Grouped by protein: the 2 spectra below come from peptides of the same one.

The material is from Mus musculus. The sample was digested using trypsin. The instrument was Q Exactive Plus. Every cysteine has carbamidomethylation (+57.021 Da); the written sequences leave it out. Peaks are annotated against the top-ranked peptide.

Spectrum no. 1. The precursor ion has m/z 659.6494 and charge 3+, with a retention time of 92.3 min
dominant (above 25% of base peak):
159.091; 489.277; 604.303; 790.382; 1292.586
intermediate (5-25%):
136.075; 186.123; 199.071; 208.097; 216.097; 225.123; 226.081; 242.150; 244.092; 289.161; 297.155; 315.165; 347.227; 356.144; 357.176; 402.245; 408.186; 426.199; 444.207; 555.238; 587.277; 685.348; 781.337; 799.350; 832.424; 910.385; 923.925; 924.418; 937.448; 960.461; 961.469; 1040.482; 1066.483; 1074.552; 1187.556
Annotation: y3 at 289.16, y4 at 402.25, y5 at 489.28, y6 at 604.30, y7 at 790.38, y8 at 937.45, y9 at 1066.48, y11 at 1292.59, b2 at 242.15, b6 at 685.35, b9 at 1040.48, b10 at 1187.56, y6-NH3 at 587.28, b2-NH3 at 225.12, internal GK at 186.12, internal EGK-H2O at 297.16, internal EGK at 315.17, internal EPE at 356.14, internal EGKE at 444.21, immonium W at 159.09
Call: IQEGKEPEEFWN(+0.98)SLGGR
Match probability: 99%

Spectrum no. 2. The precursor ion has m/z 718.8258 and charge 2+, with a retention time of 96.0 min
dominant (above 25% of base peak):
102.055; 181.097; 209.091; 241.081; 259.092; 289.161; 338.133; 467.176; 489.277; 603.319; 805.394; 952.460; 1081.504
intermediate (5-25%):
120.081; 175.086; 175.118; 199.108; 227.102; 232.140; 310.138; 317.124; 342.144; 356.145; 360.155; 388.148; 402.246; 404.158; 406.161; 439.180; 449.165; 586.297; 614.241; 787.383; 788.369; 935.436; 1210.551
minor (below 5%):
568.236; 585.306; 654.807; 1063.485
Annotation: y1 at 175.12, y2 at 232.14, y3 at 289.16, y4 at 402.25, y5 at 489.28, y6 at 603.32, y7 at 805.39, y8 at 952.46, y9 at 1081.50, y10 at 1210.55, b2 at 227.10, b3 at 356.15, y6-H2O at 585.31, y6-NH3 at 586.30, y7-H2O at 787.38, y7-NH3 at 788.37, y8-NH3 at 935.44, y9-H2O at 1063.49, b2-H2O at 209.09, b3-H2O at 338.13, b4-H2O at 467.18, b5-H2O at 614.24, a1 at 102.06, a2 at 199.11, internal EE-H2O at 241.08, internal EE at 259.09, internal W(+15.99)N at 317.12, internal EEF-H2O at 388.15, internal W(+15.99)NS at 404.16, internal EEF at 406.16, immonium F at 120.08
Call: EPEEFW(+15.99)NSLGGR
Match probability: 90%

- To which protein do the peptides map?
  Scinderin (Scin, Q60604).

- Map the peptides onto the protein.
  IQEGKEPEEFWNSLGGR (580-596), EPEEFWNSLGGR (585-596).

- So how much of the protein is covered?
  Of the 715 residues in the protein, the peptides cover 17, or 2%.